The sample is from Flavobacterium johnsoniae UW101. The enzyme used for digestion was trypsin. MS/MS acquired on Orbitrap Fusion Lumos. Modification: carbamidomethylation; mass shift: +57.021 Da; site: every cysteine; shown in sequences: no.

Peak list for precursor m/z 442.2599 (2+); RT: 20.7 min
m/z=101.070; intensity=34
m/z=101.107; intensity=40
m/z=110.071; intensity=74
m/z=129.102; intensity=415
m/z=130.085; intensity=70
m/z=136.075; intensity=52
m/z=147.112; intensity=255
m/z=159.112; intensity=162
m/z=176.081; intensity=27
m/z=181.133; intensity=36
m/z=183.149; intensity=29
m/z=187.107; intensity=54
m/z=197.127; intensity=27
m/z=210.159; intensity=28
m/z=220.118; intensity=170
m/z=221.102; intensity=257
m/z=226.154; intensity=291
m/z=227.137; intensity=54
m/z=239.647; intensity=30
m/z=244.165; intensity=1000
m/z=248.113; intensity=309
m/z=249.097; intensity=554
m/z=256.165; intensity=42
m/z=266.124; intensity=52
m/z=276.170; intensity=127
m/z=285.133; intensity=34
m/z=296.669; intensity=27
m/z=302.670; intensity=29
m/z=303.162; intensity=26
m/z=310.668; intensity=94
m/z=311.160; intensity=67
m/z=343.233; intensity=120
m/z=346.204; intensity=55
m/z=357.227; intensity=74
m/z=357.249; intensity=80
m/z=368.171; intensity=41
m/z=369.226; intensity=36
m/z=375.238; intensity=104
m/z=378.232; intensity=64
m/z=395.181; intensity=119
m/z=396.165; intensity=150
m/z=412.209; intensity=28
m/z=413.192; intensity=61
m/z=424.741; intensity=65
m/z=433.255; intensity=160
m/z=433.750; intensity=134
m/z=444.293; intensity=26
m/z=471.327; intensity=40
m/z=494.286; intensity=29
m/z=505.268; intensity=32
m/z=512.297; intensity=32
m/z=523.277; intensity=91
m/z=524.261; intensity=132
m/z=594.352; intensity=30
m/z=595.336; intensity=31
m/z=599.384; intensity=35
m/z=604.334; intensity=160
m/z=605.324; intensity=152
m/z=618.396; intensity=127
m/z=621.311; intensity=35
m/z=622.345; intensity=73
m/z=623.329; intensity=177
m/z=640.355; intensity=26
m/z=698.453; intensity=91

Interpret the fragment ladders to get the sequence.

The precursor sits at m/z 442.2599 with charge 2+, so the neutral mass is 882.505 Da.

Beginning at water plus a proton (19.018), read the y ions from the C-terminus:
y1 147.112: +128.094 = K
y2 244.165: +97.053 = P
y3 343.233: +99.068 = V
y4 471.327: +128.094 = K
y5 618.396: +147.069 = F
MH+ - last y ion: 265.12 = a gap, perhaps H + Q

b ladder, read from the N-terminal end, beginning with a proton (1.007):
b2 266.124: +265.117 = a gap, perhaps H + Q
b3 413.192: +147.068 = F
b5 640.355: +227.163 = a gap, perhaps K + V
Difference between MH+ less water and the last b ion: 225.15 = a gap, perhaps K + P

Partial sequence: <265.117>FKVPK.

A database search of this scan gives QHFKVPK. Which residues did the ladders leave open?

The gap of 265.117 is QH, calculated 265.117.
The whole peptide comes to 882.508 Da, against 882.505 measured.

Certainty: very strong
Peak labels: 101.07: a1, 101.11: imm K, 110.07: imm H, 129.10: y1-H2O, 130.09: y1-NH3, 147.11: y1, 197.13: internal-VP, 226.15: y2-H2O, 227.14: y2-NH3, 244.17: y2, 248.11: b2-H2O, 249.10: b2-NH3, 266.12: b2, 276.17: internal-FK, 285.13: internal-HF, 343.23: y3, 375.24: internal-FKV, 378.23: y6++, 395.18: b3-H2O, 396.17: b3-NH3, 413.19: b3, 433.26: parent-H2O++, 433.75: parent-NH3++, 471.33: y4, 512.30: internal-HFKV, 523.28: b4-H2O, 524.26: b4-NH3, 618.40: y5, 622.35: b5-H2O, 623.33: b5-NH3, 640.36: b5